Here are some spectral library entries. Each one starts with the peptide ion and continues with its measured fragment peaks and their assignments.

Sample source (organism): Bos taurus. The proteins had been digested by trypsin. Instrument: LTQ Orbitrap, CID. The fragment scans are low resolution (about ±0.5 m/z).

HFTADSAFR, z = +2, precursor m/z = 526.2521
240.2 4
251.2 4
257.1 12 a2
268.3 5
285.1 57 b2
286.2 4
301.9 5
324.3 11
350.2 7
353.2 3
369.7 3
371.2 3
383.6 3
399.3 3
402.7 4
404.7 4
412.6 3
419.5 3
437.7 8
441.0 3
451.3 10
455.5 5
480.4 32 y4
482.5 5
485.4 3
486.5 3
489.7 4
492.3 4
494.9 4
498.5 3
499.7 3
549.3 18
550.5 7
554.0 5
560.6 3
572.4 10 b5
580.9 4
595.3 4 y5
598.3 3
605.9 5
609.4 4
626.1 4
628.0 4
655.0 5
662.5 3
666.2 16 y6
667.3 8 y6+i
675.5 9
682.3 6
702.3 4
711.0 5
712.7 5
732.4 7
749.5 32
750.5 4
767.5 100 y7
768.7 10 y7+i
791.7 3
835.5 3
841.5 3
896.7 10
914.5 34 y8
915.6 4 y8+i
960.1 4
Conf.: 99%

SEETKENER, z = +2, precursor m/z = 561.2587
217.3 14 b2
225.7 9
258.2 13
272.3 30
297.3 9
304.4 9 y2
338.2 13
338.8 11
379.9 21
395.9 10
414.1 14
418.4 21 y3
419.6 24
421.4 10
423.4 15
424.8 13
432.4 9
435.9 13
444.6 55 y7-H2O²⁺
446.9 22
451.4 11
453.6 13 y7²⁺
467.4 17
469.4 12
471.4 9
477.3 15
478.2 18
487.0 23
488.2 13
497.9 13
508.8 34
520.6 100
525.5 15
529.5 89
530.5 32
532.6 14
629.4 9
639.5 9
675.5 23 y5
681.2 14
714.7 19
758.5 10
769.3 9
776.7 43 y6
804.6 18
806.6 10
810.3 13
820.9 13
825.4 11
831.7 22
846.6 9
847.4 11
848.8 15
849.6 12
850.3 12
876.7 22
891.6 10
905.7 28 y7
908.9 26
912.6 15
947.7 10 b8
981.3 10
982.4 10
1003.6 10
Conf.: 95%